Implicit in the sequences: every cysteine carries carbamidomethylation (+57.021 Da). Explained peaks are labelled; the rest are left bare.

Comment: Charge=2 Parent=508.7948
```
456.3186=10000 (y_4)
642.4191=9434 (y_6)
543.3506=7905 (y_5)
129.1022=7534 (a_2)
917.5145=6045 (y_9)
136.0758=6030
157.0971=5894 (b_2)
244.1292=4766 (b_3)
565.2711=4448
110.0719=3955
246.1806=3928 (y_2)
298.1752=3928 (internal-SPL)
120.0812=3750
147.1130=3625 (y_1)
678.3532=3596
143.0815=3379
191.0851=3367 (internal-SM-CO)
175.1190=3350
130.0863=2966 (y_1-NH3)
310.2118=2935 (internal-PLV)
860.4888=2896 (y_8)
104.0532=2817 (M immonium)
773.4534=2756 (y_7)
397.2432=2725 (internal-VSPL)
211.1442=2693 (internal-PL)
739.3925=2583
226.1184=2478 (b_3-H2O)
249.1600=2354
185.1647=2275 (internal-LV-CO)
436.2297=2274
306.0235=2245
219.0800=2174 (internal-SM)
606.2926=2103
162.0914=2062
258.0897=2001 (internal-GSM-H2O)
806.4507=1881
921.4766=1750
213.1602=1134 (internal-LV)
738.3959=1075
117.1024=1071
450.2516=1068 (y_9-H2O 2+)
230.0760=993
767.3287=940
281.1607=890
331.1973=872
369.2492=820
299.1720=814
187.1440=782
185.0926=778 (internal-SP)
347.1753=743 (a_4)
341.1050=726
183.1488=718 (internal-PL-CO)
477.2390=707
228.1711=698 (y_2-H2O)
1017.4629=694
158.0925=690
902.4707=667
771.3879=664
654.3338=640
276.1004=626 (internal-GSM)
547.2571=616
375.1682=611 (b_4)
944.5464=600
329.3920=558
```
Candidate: VGSMVSPLVK, 0.99
PTMs: none
Chemical formula: C45H81N11O13S
Theoretical neutral mass: 1015.5736 Da
Precursor mass error: +1.4 ppm
Bonds covered: 8 of 9
Protein: Organic anion transporter 3 (SLC22A8, Q8TCC7)
Residues: 455-464
Order not shown by the fragments: P7-L8

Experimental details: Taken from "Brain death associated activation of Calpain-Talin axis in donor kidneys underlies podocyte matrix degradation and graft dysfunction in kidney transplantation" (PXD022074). The sample was taken from Homo sapiens. Protease used: trypsin. The instrument used was Q Exactive HF.